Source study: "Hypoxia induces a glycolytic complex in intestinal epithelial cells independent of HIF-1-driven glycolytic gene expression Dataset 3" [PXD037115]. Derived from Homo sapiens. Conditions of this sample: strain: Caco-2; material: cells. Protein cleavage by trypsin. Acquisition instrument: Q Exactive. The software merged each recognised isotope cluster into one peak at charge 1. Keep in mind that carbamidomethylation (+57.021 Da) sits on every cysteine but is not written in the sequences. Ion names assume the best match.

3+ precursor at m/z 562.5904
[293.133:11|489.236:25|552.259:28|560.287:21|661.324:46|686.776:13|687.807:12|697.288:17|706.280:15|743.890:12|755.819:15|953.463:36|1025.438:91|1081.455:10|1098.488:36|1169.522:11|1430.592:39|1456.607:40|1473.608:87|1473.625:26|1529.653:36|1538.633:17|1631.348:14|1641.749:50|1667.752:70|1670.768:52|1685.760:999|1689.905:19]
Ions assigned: 489.236 y4, 560.287 y5, 661.324 y6, 686.776 y11^2, 1473.608 y12, 1025.438 b8, 1456.607 y12-NH3, 1685.760 prec
Candidate: LVTMQIWDTAGQER, carrying a calcium ion in place of two protons (+37.947 Da) at an undetermined site
Match probability: 40%
Runners-up: none of these, probability 60%
Observed mass: 1684.749 Da